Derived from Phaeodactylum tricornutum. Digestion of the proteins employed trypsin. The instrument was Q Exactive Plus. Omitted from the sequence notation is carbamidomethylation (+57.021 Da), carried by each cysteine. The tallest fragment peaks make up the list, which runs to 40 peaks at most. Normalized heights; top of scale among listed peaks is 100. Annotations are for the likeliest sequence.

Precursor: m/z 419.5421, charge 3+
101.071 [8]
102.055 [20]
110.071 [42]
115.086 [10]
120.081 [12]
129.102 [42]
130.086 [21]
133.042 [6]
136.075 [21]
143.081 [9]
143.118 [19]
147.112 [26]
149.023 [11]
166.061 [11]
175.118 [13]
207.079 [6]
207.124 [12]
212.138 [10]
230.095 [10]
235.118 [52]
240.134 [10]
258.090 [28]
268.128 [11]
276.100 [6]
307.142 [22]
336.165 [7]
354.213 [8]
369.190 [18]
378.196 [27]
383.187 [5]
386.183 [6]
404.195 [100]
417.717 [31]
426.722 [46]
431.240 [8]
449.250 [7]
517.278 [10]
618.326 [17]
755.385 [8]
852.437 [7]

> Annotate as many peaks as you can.
y(1) +K at 147.112, y(2) +C at 307.142, y(3) +P at 404.195, y(4) +I at 517.278, y(5) +T at 618.326, y(6) +H at 755.385, y(6)++ at 378.196, y(7) +P at 852.437, y(7)++ at 426.722, y(1)-H2O at 129.102, y(1)-NH3 at 130.086, y(3)-H2O at 386.183, y(6)-H2O++ at 369.190, y(7)-H2O++ at 417.717, a(2) at 207.079, internal PH-CO at 207.124, internal PC-CO at 230.095, internal PH at 235.118, internal PC at 258.090, internal PHT at 336.165, internal LPHT at 449.250, immonium H at 110.071, immonium C(cam) at 133.042

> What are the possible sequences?
M(ox)SGLPHTIPCK
P(correct): 0.99